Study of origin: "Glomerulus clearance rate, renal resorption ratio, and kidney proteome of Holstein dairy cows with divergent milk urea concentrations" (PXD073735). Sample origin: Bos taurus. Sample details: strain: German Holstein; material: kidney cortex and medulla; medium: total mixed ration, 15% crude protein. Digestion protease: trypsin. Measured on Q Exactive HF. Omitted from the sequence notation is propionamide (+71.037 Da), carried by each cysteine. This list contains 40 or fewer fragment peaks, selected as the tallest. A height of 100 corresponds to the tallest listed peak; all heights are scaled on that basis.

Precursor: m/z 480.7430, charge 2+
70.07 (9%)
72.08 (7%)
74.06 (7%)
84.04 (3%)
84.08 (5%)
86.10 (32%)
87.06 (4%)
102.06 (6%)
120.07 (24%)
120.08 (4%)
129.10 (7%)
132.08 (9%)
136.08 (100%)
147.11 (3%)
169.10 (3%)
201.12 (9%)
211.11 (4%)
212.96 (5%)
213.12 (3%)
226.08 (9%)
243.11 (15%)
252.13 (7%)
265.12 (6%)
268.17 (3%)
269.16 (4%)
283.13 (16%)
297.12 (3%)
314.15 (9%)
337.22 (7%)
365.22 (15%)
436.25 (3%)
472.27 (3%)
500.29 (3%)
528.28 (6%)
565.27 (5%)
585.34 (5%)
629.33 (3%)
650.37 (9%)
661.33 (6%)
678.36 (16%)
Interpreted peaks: 120.07: y1 +T, 283.13: y2 +Y, 243.11: b2 +NQ, 314.15: b3 +A, 565.27: b6 +PPG, 678.36: b7 +L, 102.06: y1-H2O, 265.12: y2-H2O, 629.33: y6-H2O, 226.08: b2-NH3, 297.12: b3-NH3, 661.33: b7-NH3, 87.06: a1, 650.37: a7, 169.10: int. AP, 252.13: int. PPG, 268.17: int. PGL, 365.22: int. PPGL, 528.28: int. PPGLY, 70.07: immonium P, 74.06: immonium T, 84.04: immonium Q-NH3, 86.10: immonium L/I, 136.08: immonium Y
Top candidate: NQAPPGLYT
Probability correct: 99%
Modifications: none
Chemical formula: C43H65N11O14
Calculated mass: 959.4712 Da
Explained intensity: 80%
Bond coverage: 5 of 8
Protein: Argininosuccinate synthase (ASS1, P14568)
Position in protein: 200-208
Termini: one end was not made by the enzyme